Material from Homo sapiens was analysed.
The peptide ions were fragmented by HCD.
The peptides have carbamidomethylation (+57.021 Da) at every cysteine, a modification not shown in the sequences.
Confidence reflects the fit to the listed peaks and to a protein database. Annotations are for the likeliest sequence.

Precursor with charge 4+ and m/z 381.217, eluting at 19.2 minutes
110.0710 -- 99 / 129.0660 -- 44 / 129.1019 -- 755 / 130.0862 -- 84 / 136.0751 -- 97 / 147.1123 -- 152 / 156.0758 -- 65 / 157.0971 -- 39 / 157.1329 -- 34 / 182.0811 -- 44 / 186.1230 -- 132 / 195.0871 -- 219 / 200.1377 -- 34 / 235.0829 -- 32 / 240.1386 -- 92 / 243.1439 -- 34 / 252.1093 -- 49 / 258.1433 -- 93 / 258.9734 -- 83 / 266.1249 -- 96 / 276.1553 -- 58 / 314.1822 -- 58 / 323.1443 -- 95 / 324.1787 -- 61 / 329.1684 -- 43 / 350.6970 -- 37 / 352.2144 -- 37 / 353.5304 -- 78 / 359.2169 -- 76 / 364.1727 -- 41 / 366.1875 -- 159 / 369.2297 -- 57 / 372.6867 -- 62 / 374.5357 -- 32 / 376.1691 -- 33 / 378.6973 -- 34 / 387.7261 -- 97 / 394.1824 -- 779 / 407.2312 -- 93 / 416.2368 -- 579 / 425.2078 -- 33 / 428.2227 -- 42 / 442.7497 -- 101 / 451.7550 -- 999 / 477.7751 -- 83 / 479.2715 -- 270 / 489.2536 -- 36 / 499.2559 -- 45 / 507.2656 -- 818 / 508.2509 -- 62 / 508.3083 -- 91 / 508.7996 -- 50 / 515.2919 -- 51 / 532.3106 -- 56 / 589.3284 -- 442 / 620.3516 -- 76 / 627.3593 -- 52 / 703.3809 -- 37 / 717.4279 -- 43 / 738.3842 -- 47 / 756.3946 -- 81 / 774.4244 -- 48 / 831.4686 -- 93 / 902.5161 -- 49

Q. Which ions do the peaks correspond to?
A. y1 = 147.1123, y2 = 276.1553, y5 = 532.3106, y6 = 589.3284, y7 = 717.4279, y7++ = 359.2169, y8++ = 387.7261, y9 = 831.4686, y9++ = 416.2368, y10++ = 451.7550, b2 = 195.0871, b3 = 266.1249, b4 = 323.1443, b5 = 394.1824, b6 = 507.2656, b7 = 620.3516, y1-H2O = 129.1019, y1-NH3 = 130.0862, y2-H2O = 258.1433, y9-H2O++ = 407.2312, y10-H2O++ = 442.7497, b5-H2O = 376.1691, b6-H2O = 489.2536, a5 = 366.1875, a6 = 479.2715, int AG = 129.0660, int GK = 186.1230, int AK = 200.1377, int GGK = 243.1439, int AGGK = 314.1822, Imm-H = 110.0710

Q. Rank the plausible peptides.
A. GHAGAIIAGGKGGAKEK
Assignment confidence: very high, 99%

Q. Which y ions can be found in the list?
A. y1, y2, y5, y6, y7, y8, y9 and y10.

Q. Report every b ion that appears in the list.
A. b2, b3, b4, b5, b6 and b7.

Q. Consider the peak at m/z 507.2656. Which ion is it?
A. m/z: 507.2656 | Ion: b6 | Description: the first 6 residues (GHAGAI), charge 1+